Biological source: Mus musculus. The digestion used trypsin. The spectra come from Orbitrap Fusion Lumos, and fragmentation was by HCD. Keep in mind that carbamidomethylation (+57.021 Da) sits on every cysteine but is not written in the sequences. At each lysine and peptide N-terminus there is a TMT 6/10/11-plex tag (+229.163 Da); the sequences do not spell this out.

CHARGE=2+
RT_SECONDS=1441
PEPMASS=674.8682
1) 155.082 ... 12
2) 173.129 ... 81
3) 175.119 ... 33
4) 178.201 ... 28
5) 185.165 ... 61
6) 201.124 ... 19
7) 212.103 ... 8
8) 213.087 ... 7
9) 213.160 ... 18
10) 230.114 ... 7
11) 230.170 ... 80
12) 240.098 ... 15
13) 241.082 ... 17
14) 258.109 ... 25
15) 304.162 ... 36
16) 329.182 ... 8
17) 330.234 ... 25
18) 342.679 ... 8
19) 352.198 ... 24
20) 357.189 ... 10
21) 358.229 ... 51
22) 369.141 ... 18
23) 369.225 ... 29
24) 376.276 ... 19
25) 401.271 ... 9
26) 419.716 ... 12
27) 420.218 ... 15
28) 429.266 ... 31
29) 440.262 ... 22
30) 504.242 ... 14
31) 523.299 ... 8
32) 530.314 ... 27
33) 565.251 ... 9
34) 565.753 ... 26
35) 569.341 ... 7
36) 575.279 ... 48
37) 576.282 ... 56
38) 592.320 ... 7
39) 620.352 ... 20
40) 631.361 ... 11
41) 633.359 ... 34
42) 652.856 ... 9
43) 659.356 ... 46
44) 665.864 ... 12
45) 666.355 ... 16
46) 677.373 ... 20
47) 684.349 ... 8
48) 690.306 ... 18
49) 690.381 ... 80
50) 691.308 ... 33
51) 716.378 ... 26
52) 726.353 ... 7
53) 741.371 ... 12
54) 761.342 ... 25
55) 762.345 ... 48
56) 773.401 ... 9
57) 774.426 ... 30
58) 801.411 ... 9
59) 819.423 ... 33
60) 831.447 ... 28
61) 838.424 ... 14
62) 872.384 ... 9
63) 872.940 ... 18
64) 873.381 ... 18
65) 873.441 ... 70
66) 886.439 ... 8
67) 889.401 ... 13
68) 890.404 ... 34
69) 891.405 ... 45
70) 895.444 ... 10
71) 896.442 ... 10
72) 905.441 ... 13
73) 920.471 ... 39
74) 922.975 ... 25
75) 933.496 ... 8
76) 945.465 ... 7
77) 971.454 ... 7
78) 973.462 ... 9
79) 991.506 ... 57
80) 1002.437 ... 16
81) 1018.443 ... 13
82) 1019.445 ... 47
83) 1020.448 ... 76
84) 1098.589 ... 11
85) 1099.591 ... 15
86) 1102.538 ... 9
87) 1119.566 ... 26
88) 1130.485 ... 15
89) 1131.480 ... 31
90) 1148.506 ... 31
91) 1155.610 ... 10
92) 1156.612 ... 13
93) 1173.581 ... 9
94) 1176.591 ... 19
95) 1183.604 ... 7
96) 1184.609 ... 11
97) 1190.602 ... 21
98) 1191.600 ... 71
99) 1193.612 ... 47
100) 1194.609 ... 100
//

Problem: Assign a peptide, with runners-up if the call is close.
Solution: QATEGPCK
ID confidence: 99%

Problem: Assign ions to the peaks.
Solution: 230.170 (cleaved tag), 330.234 (a1), 358.229 (b1), 376.276 (y1), 401.271 (a2), 429.266 (b2), 530.314 (b3), 631.361 (a4), 633.359 (y3), 659.356 (b4), 665.864 (parent-H2O++), 666.355 (parent-NH3++), 690.381 (y4), 716.378 (b5), 801.411 (y5-H2O), 819.423 (y5), 920.471 (y6), 945.465 (a7), 973.462 (b7), 991.506 (y7)